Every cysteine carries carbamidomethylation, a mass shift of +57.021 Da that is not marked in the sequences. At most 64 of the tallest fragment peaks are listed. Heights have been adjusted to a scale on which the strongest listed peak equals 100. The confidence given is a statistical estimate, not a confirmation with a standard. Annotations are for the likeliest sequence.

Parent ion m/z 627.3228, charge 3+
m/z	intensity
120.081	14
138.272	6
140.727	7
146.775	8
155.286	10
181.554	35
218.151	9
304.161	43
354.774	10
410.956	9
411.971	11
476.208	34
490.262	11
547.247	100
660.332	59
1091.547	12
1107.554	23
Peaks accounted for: {"547.247": "y5", "660.332": "y6", "304.161": "y2", "476.208": "y4", "1107.554": "b11", "120.081": "imm(F)", "1091.547": "y10", "490.262": "b5"}
ID: VGGYILGEFGNLIAGDER, probability 90%
PTMs: none
Chemical formula: C84H130N22O27
Theoretical neutral mass: 1878.9476 Da
Share of listed intensity explained: 74%
Cleavages seen: 7 of 17
Protein: AP2A (LSAA_10793, A0A7R8H8X3)
Protein positions: 455-472
Protein's organism: Lepeophtheirus salmonis

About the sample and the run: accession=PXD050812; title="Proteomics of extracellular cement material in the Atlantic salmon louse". Sample species: Lepeophtheirus salmonis. Sample details: material: cement (egg string material); time: adult female; extract: SDS-PAGE gel band at 100 kDa. The digesting enzyme was trypsin. Instrument used: Orbitrap Eclipse. Fragmentation used: HCD.